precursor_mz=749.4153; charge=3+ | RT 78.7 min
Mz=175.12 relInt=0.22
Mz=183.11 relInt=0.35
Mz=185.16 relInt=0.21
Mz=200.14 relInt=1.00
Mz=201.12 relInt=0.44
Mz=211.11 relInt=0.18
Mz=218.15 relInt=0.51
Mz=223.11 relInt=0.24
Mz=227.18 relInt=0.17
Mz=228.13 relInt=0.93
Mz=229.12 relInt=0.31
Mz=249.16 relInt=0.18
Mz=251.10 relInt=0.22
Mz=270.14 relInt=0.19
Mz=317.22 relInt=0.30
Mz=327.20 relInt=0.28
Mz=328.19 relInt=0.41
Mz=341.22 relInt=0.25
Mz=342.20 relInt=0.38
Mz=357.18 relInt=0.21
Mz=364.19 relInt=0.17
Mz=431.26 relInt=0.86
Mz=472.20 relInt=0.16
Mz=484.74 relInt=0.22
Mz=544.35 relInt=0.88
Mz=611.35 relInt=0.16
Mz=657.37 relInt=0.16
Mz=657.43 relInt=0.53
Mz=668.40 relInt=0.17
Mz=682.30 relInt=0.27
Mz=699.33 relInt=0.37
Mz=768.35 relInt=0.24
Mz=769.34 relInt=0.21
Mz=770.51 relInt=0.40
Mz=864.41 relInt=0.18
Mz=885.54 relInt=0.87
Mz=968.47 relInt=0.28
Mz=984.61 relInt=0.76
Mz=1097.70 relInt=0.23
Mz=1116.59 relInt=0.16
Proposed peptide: NLEDNLSISYLVDLLLNVAK
How sure: confident
Runners-up: none
Mods: none
Calculated mass: 2245.2206 Da
Explained intensity: 84%
Bond coverage: 13 of 19
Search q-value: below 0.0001
Protein match: SAM-dependent methyltransferase (VSAL_II1103, B6EPZ1)
Location: 85-104
Species: Aliivibrio salmonicida
Observed mass: 2245.224 Da
Fragment assignments:
  200.14 a2
  228.13 b2
  544.35 y5
  885.54 y8
  431.26 y4
  984.61 y9
  657.43 y6
  218.15 y2
  201.12 y2-NH3
  328.19 internal-LVD
  770.51 y7
  342.20 internal-DLL
  699.33 b6
  229.12 internal-DL
  317.22 y3
  968.47 b9-H2O
  327.20 internal-LNV
  682.30 b6-NH3
  341.22 internal-LLN
  768.35 b7-H2O
  223.11 internal-SY-CO
  1097.70 y10
  251.10 internal-SY
  769.34 b7-NH3
  357.18 b3
  211.11 b2-NH3
  364.19 internal-ISY
  227.18 internal-LL
  472.20 b4

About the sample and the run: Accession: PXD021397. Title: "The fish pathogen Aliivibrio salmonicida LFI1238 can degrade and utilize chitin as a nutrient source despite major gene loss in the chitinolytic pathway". The origin of the sample is Aliivibrio salmonicida LFI1238. Experimental condition: strain: LFI1238; medium: minimal medium with 1% beta-chitin as sole carbon source; time: mid-exponential phase. Digest: trypsin. Spectra were recorded on Q Exactive using HCD fragmentation.